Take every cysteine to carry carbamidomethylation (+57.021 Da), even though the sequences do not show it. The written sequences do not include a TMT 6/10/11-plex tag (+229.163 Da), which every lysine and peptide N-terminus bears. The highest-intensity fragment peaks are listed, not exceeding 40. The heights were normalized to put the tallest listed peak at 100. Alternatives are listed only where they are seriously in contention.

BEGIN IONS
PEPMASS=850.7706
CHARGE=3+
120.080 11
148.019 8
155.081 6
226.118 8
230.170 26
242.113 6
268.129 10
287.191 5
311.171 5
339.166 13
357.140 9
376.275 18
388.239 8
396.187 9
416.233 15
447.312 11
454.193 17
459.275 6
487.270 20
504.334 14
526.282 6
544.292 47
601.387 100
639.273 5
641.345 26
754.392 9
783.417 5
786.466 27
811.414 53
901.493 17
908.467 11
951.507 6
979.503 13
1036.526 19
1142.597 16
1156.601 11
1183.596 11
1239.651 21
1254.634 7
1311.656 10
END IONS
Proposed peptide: GEAGPP[Oxidation]GPAGFAGPP[Oxidation]GADGQPGAK (confidence 75%)
Measured neutral mass: 2549.290 Da
Fragment ions: 120.080 imm(F), 155.081 internal GP, 226.118 internal QP, 230.170 tag ion, 242.113 internal P[Oxidation]GA, 268.129 internal GPP[Oxidation], 287.191 b1, 339.166 internal AGPP[Oxidation], 357.140 internal P[Oxidation]GAD, 376.275 y1, 388.239 a2, 396.187 internal P[Oxidation]GPAG, 416.233 b2, 447.312 y2, 454.193 internal PP[Oxidation]GAD, 459.275 a3, 487.270 b3, 504.334 y3, 526.282 b4-H2O, 544.292 b4, 601.387 y4, 641.345 b5, 754.392 b6, 783.417 a7, 786.466 y6, 811.414 b7, 901.493 y7, 908.467 b8, 951.507 a9, 979.503 b9, 1036.526 b10, 1142.597 y10, 1183.596 b11, 1239.651 y11, 1254.634 b12, 1311.656 b13

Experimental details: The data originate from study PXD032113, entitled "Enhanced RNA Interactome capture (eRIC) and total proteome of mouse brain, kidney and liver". The sample originates from Mus musculus. Conditions of this sample: strain: C57BL/6J; genotype: wild type. Protein digestion was performed with trypsin. Spectra were acquired on Orbitrap Fusion Lumos.